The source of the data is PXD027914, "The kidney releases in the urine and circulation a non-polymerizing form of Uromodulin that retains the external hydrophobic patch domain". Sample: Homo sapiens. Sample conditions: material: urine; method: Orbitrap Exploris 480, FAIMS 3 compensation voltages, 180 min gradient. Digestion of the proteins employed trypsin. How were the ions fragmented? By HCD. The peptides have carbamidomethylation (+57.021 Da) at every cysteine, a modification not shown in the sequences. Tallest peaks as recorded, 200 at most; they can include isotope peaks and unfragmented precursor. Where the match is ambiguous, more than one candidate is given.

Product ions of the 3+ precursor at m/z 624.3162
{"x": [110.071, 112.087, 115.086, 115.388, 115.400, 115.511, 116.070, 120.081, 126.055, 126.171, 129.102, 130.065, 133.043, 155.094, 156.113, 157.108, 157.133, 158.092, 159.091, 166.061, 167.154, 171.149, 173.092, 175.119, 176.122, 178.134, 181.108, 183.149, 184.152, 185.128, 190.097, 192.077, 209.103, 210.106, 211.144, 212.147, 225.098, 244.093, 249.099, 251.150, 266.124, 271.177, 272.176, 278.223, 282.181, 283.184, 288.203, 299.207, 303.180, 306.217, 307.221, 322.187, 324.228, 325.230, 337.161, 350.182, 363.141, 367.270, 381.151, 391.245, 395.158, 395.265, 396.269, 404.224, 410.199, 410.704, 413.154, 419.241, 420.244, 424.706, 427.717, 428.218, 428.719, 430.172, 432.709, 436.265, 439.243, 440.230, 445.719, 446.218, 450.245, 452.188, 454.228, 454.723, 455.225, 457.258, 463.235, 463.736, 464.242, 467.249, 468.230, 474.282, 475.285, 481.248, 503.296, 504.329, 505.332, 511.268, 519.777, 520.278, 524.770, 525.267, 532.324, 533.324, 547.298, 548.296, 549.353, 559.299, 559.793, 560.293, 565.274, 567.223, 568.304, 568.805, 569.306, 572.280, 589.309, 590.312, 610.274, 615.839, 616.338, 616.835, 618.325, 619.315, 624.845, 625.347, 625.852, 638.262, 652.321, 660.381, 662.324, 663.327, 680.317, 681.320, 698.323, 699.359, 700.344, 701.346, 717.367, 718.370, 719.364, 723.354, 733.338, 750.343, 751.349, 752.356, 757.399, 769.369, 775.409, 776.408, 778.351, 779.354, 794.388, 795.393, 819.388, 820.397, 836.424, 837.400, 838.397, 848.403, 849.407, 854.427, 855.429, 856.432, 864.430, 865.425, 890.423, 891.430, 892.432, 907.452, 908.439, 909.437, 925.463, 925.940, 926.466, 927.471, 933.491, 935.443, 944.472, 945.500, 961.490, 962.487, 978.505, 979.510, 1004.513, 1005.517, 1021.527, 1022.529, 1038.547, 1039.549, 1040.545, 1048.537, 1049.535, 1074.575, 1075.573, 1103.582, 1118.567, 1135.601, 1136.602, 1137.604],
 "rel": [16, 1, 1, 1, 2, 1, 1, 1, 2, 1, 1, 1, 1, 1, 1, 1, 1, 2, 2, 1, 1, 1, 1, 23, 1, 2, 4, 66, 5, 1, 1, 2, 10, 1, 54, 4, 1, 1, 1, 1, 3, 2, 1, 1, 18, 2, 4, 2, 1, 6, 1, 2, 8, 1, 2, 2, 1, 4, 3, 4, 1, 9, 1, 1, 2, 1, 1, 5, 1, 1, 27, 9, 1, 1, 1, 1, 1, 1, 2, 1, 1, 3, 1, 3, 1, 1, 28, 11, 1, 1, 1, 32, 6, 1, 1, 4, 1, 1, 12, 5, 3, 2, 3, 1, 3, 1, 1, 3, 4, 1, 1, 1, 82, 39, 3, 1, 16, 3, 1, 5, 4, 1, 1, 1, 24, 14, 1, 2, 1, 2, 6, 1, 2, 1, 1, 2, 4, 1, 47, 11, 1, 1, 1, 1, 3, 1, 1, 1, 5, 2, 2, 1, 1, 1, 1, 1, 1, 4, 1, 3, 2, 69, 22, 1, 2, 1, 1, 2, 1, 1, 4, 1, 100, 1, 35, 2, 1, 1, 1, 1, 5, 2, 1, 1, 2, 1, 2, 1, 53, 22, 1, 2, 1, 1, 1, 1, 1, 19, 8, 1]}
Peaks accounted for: immonium H (110.071), immonium R-NH3 (112.087), immonium C(cam) (133.043), y1-H2O+ (157.108), y1-NH3+ (158.092), a2+ (173.092), y1+ (175.119), y1+ M+1 (176.122), y2+ (303.180), y3+ (404.224), y4+ (503.296), b10++ (547.298), y5+ (618.325), b7-H2O+ (750.343), y6+ (778.351), y6+ M+1 (779.354), y7+ (891.430), y7+ M+1 (892.432), y8+ (1004.513), y8+ M+1 (1005.517), b10-H2O+ (1075.573), y9+ (1103.582)
Peptide: EATEISHVLLCN(deam)VTQR, probability 0.55
Measured neutral mass: 1869.927 Da